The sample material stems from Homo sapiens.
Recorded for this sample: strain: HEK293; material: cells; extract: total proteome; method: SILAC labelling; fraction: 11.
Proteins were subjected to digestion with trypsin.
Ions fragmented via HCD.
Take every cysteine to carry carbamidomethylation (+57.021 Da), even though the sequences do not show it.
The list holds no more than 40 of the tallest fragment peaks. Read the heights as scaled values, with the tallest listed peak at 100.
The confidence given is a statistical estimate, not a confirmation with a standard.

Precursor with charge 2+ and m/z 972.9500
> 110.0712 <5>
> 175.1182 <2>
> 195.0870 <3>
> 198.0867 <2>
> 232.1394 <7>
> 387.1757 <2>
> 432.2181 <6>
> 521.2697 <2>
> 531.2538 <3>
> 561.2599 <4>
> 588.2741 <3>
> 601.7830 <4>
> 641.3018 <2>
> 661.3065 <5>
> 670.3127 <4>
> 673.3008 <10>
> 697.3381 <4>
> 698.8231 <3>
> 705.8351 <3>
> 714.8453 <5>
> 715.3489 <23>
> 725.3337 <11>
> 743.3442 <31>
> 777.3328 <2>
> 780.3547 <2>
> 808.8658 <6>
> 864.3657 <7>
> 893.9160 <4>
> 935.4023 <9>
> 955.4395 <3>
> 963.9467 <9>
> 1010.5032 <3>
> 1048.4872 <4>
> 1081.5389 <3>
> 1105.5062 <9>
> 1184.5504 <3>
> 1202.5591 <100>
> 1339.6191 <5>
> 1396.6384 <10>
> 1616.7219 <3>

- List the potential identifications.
  1. GTGLGYGHPGLASSEEAEGR (99%)

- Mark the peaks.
  175.12 [y1 +R], 232.14 [y2 +G], 432.22 [y4 +AE], 561.26 [y5 +E], 777.33 [y7 +SE], 864.37 [y8 +S], 935.40 [y9 +A], 1048.49 [y10 +L], 1105.51 [y11 +G], 1202.56 [y12 +P], 601.78 [y12++], 1339.62 [y13 +H], 670.31 [y13++], 1396.64 [y14 +G], 698.82 [y14++], 780.35 [y15++ +Y], 1616.72 [y16 +G], 808.87 [y16++], 893.92 [y18++ +GL], 743.34 [b8], 1010.50 [b11 +PGL], 1081.54 [b12 +A], 1184.55 [y12-H2O], 661.31 [y13-H2O++], 198.09 [b3-H2O], 531.25 [b6-H2O], 588.27 [b7-H2O], 725.33 [b8-H2O], 715.35 [a8], 963.95 [prec-H2O++], 195.09 [int. GH], 110.07 [imm(H)]

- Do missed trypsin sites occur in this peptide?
  None present.

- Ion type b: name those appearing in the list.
  b8, b11 and b12.